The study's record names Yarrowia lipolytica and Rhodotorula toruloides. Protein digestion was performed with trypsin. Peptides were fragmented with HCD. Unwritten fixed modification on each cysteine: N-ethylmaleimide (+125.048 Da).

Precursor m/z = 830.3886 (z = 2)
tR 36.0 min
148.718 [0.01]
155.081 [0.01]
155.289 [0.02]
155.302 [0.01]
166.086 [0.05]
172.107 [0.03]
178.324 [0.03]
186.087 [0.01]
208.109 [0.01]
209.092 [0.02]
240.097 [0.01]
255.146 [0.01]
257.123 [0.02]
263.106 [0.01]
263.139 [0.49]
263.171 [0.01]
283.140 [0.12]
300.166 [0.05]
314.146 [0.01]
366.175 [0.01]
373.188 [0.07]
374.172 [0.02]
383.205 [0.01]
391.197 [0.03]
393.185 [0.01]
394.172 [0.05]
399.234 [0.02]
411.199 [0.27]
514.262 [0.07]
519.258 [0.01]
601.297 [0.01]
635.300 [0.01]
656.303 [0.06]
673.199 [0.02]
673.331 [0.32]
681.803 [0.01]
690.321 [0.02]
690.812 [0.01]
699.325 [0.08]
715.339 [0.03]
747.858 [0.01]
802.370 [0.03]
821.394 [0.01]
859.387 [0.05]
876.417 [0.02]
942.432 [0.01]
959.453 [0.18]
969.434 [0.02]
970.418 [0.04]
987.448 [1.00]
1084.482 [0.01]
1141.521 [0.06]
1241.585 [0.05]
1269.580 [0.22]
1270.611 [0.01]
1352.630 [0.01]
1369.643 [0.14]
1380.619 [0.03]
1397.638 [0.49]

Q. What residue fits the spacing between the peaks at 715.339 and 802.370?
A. The spacing of 87.031 matches serine (S), whose residue mass is 87.032.

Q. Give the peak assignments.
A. 166.086 -> y1; 263.139 -> y2; 391.197 -> y3; 519.258 -> y4; 673.331 -> y6; 399.234 -> b3; 514.262 -> b4; 601.297 -> b5; 715.339 -> b6; 802.370 -> b7; 859.387 -> b8; 987.448 -> b9; 1141.521 -> b11; 1269.580 -> b12; 635.300 -> b12^2; 1397.638 -> b13; 699.325 -> b13^2; 747.858 -> b14^2; 373.188 -> y3-H2O; 374.172 -> y3-NH3; 656.303 -> y6-NH3; 969.434 -> b9-H2O; 970.418 -> b9-NH3; 1380.619 -> b13-NH3; 690.321 -> b13-H2O^2; 690.812 -> b13-NH3^2; 959.453 -> a9; 1241.585 -> a12; 1369.643 -> a13; 821.394 -> parent-H2O^2; 155.081 -> internal PG; 186.087 -> internal GQ; 257.123 -> internal QQ; 283.140 -> internal GQP; 314.146 -> internal GQQ; 411.199 -> internal QPGQ

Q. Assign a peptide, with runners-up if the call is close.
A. RIEDSNSGQPGQQPF
Match confidence: almost certain, 99%

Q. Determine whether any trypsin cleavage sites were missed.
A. 1; cleavage was missed after R1.